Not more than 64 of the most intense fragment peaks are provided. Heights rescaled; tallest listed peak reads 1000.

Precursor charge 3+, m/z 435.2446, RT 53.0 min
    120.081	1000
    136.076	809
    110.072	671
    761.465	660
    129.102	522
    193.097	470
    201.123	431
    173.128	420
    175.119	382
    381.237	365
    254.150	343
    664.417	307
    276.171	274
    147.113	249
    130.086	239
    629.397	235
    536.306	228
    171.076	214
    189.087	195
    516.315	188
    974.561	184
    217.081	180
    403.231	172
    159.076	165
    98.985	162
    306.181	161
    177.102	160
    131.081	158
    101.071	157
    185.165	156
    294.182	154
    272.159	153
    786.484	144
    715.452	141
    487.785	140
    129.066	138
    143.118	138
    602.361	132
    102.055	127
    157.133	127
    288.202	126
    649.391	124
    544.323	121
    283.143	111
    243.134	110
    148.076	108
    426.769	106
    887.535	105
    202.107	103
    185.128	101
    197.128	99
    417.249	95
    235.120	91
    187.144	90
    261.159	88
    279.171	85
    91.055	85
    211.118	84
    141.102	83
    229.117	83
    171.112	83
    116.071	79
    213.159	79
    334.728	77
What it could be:
* TDISTALK(+57.02)EIR (confidence 40%)
* other (confidence 60%)
Neutral mass: 1302.712 Da
Ions assigned:
- 102.055: immonium E
- 175.119: y1
- 189.087: a2
- 217.081: b2
- 288.202: y2
- 417.249: y3
- 487.785: y8++
- 544.323: y9++
- 602.361: y4
- 715.452: y5
- 786.484: y6
- 887.535: y7
- 974.561: y8

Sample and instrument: The sample under study is from Homo sapiens. Recorded for this sample: material: medulla oblongata; clinical group: normal. The peptides result from digestion with trypsin. How were the spectra acquired? On Q Exactive HF, using HCD.